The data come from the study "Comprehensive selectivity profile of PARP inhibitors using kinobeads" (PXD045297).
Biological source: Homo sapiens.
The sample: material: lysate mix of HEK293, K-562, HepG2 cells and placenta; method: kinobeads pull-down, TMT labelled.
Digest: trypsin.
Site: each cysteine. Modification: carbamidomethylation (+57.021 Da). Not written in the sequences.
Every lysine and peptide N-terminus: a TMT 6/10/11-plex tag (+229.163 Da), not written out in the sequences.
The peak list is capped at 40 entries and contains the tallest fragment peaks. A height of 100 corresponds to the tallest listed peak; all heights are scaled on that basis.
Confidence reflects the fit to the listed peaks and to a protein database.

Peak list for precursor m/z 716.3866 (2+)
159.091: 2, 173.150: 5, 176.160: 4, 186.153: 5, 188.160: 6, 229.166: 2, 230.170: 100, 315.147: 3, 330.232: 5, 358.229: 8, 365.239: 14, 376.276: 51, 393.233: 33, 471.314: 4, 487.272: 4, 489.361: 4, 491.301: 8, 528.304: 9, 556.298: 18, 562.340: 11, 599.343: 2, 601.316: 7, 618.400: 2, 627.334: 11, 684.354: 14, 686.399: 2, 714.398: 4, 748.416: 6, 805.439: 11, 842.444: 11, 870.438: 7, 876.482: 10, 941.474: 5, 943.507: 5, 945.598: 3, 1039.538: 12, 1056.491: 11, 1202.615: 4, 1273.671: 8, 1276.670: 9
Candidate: YYAGWADK
How sure: 99%
Other contenders: none
Modifications: only the fixed ones
Chemical formula: C63[13C]8H100N12[15N]2O17
Calculated mass: 1430.7600 Da
Cleavages seen: 7 of 7
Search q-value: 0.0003
Neutral mass: 1430.759 Da
Order not shown by the fragments: none
Annotated peaks:
159.091 → imm. W
230.170 → intact tag
315.147 → int. AGW
365.239 → a1
376.276 → y1
393.233 → b1
491.301 → y2
528.304 → a2
556.298 → b2
562.340 → y3
599.343 → a3
627.334 → b3
684.354 → b4
748.416 → y4
805.439 → y5
842.444 → a5
870.438 → b5
876.482 → y6
941.474 → b6
1039.538 → y7
1056.491 → b7